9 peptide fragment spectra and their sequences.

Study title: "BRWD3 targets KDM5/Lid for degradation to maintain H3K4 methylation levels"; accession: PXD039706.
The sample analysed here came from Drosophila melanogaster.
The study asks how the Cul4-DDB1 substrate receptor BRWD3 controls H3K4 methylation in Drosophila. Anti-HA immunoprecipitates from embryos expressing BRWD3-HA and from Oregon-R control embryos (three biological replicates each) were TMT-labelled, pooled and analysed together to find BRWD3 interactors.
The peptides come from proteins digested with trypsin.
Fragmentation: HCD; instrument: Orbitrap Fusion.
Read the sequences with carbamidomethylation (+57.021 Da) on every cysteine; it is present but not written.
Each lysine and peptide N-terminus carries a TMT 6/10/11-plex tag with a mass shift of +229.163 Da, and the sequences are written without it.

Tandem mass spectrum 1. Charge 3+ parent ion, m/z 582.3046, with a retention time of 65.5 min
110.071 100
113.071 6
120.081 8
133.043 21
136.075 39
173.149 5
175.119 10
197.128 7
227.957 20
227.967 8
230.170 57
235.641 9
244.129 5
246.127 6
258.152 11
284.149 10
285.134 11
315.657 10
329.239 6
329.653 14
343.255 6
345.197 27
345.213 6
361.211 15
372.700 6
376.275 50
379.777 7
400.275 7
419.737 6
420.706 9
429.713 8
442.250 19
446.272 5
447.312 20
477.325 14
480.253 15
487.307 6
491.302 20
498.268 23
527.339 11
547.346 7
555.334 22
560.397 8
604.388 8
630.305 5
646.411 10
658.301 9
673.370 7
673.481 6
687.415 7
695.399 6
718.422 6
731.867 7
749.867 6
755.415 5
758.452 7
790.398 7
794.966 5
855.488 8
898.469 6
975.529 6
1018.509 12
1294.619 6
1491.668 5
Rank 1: MHCLSEALQITGR
Chance of being right: 99%
Chemical formula: C70[13C]4H126N21[15N]O22S2; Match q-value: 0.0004; Source protein: RE25260p (CG2396, Q8SXT6)
Fragment ions:
110.071: imm. H
133.043: imm. C(cam)
175.119: y1
230.170: intact tag
329.653: b3 2+
361.211: b1
420.706: b5-H2O 2+
429.713: b5 2+
446.272: y4
498.268: b2
630.305: a3
658.301: b3
687.415: y6
758.452: y7

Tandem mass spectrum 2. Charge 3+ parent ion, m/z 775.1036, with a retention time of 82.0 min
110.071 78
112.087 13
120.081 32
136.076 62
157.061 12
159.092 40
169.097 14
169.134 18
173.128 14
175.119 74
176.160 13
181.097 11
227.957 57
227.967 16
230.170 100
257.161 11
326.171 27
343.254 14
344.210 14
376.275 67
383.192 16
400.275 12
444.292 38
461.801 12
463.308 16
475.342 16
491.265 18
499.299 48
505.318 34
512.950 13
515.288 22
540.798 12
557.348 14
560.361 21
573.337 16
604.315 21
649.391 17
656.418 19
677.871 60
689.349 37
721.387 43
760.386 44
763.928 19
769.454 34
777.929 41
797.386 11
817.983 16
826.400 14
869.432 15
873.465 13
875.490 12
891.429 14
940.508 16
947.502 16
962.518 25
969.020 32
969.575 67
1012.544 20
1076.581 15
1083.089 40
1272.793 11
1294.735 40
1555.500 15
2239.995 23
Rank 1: GICEAIRPLDSLPVEGLVR
Chance of being right: 99%
Chemical formula: C99[13C]4H176N27[15N]O30S; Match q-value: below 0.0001; Source protein: Dynein heavy chain, cytoplasmic (Dhc64C, P37276)
Fragment ions:
112.087: imm. R-NH3
175.119: y1
230.170: intact tag
257.161: y2-NH3
326.171: int(PLD)
383.192: int(PVEG)
400.275: b2
444.292: y4
515.288: b7 2+
573.337: y5
677.871: b10 2+
689.349: b4
721.387: b11 2+
760.386: b5
769.454: y7
777.929: b12 2+
817.983: y15 2+
873.465: b6
940.508: b15 2+
962.518: y17 2+
969.020: b16 2+
969.575: y9
1012.544: b7-NH3
1294.735: y12

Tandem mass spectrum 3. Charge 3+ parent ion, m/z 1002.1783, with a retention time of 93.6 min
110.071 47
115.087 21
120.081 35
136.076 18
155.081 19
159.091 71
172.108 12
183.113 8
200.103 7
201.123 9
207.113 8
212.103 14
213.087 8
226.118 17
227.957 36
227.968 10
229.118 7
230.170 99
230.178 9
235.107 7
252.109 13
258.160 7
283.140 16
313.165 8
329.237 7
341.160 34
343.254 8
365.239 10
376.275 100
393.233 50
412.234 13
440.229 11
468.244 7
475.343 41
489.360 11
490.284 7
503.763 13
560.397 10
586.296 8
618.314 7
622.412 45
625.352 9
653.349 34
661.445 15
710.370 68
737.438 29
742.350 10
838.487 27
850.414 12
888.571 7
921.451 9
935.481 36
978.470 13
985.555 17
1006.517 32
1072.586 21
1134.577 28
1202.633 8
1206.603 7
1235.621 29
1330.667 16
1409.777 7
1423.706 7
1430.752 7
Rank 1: YPYGPQAQTPGWVEESFTDFVK
Chance of being right: 99%
Chemical formula: C136[13C]8H204N28[15N]2O40; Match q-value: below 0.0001
Fragment ions:
120.081: imm. F
136.076: imm. Y
155.081: int(GP)
159.091: imm. W
172.108: int(QA-CO)
200.103: int(QA)
201.123: int(VE-CO)
207.113: int(SF-CO)
226.118: int(PQ)
229.118: int(VE)
230.170: intact tag
235.107: int(SF)
283.140: int(GPQ)
341.160: int(PGW)
365.239: a1
376.275: y1
393.233: b1
440.229: int(PGWV)
475.343: y2
490.284: b2
622.412: y3
625.352: a3
653.349: b3
710.370: b4
737.438: y4
838.487: y5
935.481: b6
985.555: y6
1006.517: b7
1072.586: y7
1134.577: b8
1235.621: b9
1330.667: y9

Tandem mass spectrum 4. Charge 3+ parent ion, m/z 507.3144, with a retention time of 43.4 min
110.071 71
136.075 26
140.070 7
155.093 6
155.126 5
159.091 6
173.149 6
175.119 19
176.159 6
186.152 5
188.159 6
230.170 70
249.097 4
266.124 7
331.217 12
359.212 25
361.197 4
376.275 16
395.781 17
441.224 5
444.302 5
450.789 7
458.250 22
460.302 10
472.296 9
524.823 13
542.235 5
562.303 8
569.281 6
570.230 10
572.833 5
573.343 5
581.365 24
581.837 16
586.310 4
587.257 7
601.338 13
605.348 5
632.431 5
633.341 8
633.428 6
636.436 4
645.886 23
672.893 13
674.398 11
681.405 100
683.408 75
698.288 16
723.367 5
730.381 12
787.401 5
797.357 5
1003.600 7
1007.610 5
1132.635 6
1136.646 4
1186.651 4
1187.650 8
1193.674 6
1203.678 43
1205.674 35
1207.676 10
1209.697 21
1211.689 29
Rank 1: ELEEGKK
Chance of being right: 99%
Chemical formula: C59[13C]12H121N12[15N]3O20; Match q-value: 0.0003
Fragment ions:
230.170: intact tag
331.217: a1
359.212: b1
376.275: y1
395.781: y3 2+
444.302: a2
460.302: y4 2+
472.296: b2
524.823: y5 2+
572.833: b6 2+
573.343: a3
581.365: y6 2+
601.338: b3
730.381: b4
787.401: b5

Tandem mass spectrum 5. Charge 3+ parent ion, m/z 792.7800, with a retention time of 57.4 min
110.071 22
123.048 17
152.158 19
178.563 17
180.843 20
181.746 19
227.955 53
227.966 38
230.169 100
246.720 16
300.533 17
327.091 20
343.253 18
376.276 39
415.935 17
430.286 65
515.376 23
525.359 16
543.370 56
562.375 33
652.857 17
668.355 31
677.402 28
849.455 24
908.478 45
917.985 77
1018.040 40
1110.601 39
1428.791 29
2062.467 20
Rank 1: ISLPQSEEGKGDDVSK
Chance of being right: 90%
Chemical formula: C94[13C]12H177N22[15N]3O35; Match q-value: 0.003; Source protein: LD21269p (Dmel\CG7182, Q9VSI1)
Fragment ions:
230.169: intact tag
343.253: b1
376.276: y1
430.286: b2
515.376: a3
525.359: b3-H2O
543.370: b3
562.375: y3
677.402: y4
849.455: y6
908.478: y13-H2O 2+

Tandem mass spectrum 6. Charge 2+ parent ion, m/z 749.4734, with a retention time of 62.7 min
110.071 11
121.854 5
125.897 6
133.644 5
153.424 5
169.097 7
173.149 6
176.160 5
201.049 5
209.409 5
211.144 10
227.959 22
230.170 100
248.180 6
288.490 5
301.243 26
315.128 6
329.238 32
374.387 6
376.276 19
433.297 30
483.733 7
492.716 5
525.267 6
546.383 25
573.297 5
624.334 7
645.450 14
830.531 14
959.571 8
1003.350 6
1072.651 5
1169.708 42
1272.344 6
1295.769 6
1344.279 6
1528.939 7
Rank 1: VPLEGQVIGK
Chance of being right: 99%
Chemical formula: C63[13C]8H122N14[15N]2O18; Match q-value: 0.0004
Fragment ions:
211.144: int(PL)
230.170: intact tag
301.243: a1
315.128: int(EGQ)
329.238: b1
376.276: y1
433.297: y2
525.267: int(PLEGQ)
546.383: y3
624.334: int(PLEGQV)
645.450: y4
830.531: y6
959.571: y7
1072.651: y8
1169.708: y9

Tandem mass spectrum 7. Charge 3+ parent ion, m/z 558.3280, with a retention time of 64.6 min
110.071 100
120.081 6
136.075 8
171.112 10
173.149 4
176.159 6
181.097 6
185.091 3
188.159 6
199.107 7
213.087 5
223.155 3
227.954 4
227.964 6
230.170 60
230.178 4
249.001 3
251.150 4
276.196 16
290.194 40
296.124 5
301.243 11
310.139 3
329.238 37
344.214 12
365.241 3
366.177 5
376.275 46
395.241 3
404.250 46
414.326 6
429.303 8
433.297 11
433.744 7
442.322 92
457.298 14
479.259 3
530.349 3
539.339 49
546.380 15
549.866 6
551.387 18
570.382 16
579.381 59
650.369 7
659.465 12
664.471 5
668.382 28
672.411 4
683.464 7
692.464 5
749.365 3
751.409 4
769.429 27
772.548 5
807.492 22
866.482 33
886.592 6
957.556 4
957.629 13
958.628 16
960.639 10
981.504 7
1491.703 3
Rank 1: VLHIDPTEYK
Chance of being right: 99%
Chemical formula: C72[13C]8H127N15[15N]2O21; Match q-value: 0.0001; Source protein: Coatomer subunit alpha (alphaCOP, O77285)
Fragment ions:
110.071: imm. H
136.075: imm. Y
171.112: int(PT-CO)
181.097: int(PT-H2O)
185.091: int(DP-CO)
199.107: int(PT)
213.087: int(DP)
223.155: int(LH-CO)
230.170: intact tag
251.150: int(LH)
290.194: b3 2+
301.243: a1
329.238: b1
366.177: int(HID)
376.275: y1
395.241: b5-H2O 2+
404.250: b5 2+
414.326: a2
433.744: y5 2+
442.322: b2
479.259: int(LHID)
539.339: y2
551.387: a3
579.381: b3
650.369: y3-H2O
664.471: a4
668.382: y3
692.464: b4
769.429: y4
807.492: b5
866.482: y5
981.504: y6

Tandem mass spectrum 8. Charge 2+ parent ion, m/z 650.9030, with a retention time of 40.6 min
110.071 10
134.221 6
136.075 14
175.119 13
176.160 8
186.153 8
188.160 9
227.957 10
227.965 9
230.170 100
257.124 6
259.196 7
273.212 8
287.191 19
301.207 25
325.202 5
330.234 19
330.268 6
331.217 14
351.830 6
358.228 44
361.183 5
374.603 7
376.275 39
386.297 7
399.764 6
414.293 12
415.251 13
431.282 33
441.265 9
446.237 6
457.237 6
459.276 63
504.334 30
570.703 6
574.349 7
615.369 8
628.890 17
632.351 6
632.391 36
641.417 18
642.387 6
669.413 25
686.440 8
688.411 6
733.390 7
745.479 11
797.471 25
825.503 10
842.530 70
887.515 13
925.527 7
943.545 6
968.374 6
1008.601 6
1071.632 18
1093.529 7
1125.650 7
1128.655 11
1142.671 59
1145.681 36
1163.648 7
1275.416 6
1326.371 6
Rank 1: GATPIQQK
Chance of being right: 99%
Chemical formula: C52[13C]8H103N13[15N]2O16; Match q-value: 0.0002; Source protein: Probable ATP-dependent RNA helicase Dbp45A (Dbp45A, Q07886)
Fragment ions:
230.170: intact tag
257.124: int(QQ)
259.196: a1
287.191: b1
330.234: a2
358.228: b2
376.275: y1
431.282: a3
441.265: b3-H2O
459.276: b3
504.334: y2
615.369: y3-NH3
632.391: y3
641.417: a5
642.387: precursor-NH3 2+
669.413: b5
745.479: y4
797.471: b6
825.503: y5-NH3
842.530: y5
925.527: b7

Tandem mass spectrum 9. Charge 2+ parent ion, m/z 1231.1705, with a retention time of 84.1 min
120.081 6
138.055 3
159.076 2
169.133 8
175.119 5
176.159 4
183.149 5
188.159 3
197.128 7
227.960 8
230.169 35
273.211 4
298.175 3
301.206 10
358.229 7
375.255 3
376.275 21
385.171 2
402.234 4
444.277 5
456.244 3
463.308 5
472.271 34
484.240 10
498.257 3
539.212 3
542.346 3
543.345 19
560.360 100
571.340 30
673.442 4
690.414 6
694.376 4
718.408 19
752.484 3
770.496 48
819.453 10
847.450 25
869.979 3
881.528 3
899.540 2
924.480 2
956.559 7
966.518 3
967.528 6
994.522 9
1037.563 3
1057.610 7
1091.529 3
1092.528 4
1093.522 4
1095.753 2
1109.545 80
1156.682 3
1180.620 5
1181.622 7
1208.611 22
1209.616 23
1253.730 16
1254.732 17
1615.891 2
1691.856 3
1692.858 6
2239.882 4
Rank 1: AGNVFEFDVPVTGEPLPSK
Chance of being right: 99%
Chemical formula: C108[13C]8H179N23[15N]2O33; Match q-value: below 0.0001; Source protein: Bent, isoform F (bt, D1YSG0)
Fragment ions:
120.081: imm. F
159.076: int(TG)
169.133: int(VP-CO)
197.128: int(VP)
230.169: intact tag
273.211: a1
298.175: int(PVT)
301.206: b1
358.229: b2
376.275: y1
385.171: int(TGEP)
444.277: a3
463.308: y2
472.271: b3
484.240: int(PVTGE)
539.212: int(FEFD)
542.346: y3-H2O
543.345: a4
560.360: y3
571.340: b4
673.442: y4
690.414: a5
718.408: b5
752.484: y5-H2O
770.496: y5
819.453: a6
847.450: b6
881.528: y6-H2O
899.540: y6
956.559: y7
966.518: a7
994.522: b7
1057.610: y8
1091.529: b8-H2O
1092.528: b8-NH3
1093.522: b8-NH3 iso1
1109.545: b8
1156.682: y9
1180.620: a9
1181.622: a9 iso1
1208.611: b9
1209.616: b9 iso1
1253.730: y10
1254.732: y10 iso1
1691.856: b14